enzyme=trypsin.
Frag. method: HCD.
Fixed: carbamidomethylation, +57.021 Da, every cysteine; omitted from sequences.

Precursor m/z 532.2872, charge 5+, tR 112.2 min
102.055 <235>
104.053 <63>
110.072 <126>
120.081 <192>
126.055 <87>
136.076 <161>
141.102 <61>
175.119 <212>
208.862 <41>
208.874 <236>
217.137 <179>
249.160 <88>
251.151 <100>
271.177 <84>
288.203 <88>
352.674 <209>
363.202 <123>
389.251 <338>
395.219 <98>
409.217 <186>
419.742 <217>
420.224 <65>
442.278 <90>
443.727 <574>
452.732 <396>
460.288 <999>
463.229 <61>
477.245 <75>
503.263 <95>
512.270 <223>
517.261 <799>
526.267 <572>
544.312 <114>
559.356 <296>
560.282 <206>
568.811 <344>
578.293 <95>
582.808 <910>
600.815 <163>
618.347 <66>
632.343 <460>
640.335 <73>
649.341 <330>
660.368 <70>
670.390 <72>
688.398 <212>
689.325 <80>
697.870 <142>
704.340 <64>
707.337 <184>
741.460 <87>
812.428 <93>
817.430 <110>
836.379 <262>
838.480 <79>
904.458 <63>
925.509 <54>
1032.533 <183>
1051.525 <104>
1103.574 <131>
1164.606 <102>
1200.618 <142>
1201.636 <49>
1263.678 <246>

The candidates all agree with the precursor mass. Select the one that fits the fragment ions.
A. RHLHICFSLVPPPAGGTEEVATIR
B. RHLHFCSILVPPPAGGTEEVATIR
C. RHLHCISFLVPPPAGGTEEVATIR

C: RHLHCISFLVPPPAGGTEEVATIR.

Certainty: 99%
Fragment ions:
460.288,y4
582.808,b9^2+
517.261,b8-H2O^2+
443.727,b7-H2O^2+
526.267,b8^2+
632.343,b10^2+
452.732,b7^2+
389.251,y3
649.341,y13^2+
559.356,y5
1263.678,b10
102.055,immonium E
688.398,y6
175.119,y1
352.674,b5^2+
120.081,immonium F
409.217,b6^2+
1032.533,y10
600.815,y12^2+
1200.618,y12
697.870,y14^2+
1103.574,y11
110.072,immonium H
363.202,internal-PPPA
544.312,b4
817.430,b6
1051.525,b8
1164.606,b9
251.151,internal-HL
442.278,y4-H2O
288.203,y2
271.177,y2-NH3
477.245,internal-PPPAGG
640.335,y13-H2O^2+
670.390,y6-H2O
420.224,internal-PPPAG
704.340,b5
904.458,b7